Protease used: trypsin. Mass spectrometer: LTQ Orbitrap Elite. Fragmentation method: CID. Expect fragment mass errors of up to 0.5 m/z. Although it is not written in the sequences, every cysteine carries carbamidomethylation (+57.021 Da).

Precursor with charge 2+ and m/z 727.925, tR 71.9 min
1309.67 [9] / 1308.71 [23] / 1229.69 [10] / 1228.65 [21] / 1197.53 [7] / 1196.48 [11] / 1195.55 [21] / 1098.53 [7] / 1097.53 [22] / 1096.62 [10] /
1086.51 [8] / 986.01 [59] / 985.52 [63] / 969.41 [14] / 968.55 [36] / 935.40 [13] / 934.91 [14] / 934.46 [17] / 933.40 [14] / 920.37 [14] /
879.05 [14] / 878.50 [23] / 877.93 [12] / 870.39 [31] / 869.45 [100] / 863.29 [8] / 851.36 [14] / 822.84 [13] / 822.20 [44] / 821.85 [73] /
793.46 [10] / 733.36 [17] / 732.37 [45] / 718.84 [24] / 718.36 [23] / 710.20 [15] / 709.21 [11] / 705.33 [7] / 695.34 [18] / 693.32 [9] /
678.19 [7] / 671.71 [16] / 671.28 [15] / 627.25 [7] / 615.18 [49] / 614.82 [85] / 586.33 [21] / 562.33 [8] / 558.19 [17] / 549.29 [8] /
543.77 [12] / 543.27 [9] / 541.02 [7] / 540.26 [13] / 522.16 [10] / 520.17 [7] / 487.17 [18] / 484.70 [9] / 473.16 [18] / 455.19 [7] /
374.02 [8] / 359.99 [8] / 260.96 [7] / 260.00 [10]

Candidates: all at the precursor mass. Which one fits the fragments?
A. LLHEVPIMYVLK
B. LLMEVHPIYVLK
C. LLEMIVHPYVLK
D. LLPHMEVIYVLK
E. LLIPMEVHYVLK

B fits best.

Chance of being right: 99%
Annotation:
| m/z | ion |
|---|---|
| 260.00 | y_2 |
| 484.70 | y_8^2 |
| 487.17 | b_4 |
| 522.16 | y_4 |
| 549.29 | y_9^2 |
| 558.19 | a_5 |
| 586.33 | b_5 |
| 614.82 | y_10^2 |
| 671.28 | y_11^2 |
| 695.34 | a_6 |
| 705.33 | b_6-H2O |
| 718.84 | precursor-H2O^2 |
| 732.37 | y_6 |
| 733.36 | y_6 13C |
| 869.45 | y_7 |
| 870.39 | y_7 13C |
| 933.40 | b_8 |
| 968.55 | y_8 |
| 969.41 | y_8 13C |
| 1096.62 | b_9 |
| 1097.53 | y_9 |
| 1098.53 | y_9 13C |
| 1195.55 | b_10 |
| 1196.48 | b_10 13C |
| 1228.65 | y_10 |
| 1229.69 | y_10 13C |
| 1308.71 | b_11 |
| 1309.67 | b_11 13C |